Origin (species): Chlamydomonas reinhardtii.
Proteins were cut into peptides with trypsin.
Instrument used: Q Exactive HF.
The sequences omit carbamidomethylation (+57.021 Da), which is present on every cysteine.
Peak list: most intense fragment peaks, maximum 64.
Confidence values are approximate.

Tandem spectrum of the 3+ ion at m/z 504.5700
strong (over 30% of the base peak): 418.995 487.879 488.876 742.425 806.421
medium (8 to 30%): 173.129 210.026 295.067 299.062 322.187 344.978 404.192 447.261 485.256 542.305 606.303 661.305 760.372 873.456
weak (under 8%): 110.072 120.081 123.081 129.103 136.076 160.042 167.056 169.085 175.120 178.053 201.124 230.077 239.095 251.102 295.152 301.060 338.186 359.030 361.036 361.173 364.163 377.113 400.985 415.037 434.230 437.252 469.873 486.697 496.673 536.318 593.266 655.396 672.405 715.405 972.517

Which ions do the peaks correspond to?
175.120 y(1) +R
322.187 y(2) +F
661.305 y(5) +SHD
760.372 y(6) +V
873.456 y(7) +L
972.517 y(8) +V
251.102 a(2)
110.072 Imm-H
120.081 Imm-F
136.076 Imm-Y

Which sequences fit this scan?
YDGGM(ox)VLVSHDFR
Match probability: 0.99

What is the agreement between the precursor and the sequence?
Expected m/z 504.5698; deviation +0.5 ppm.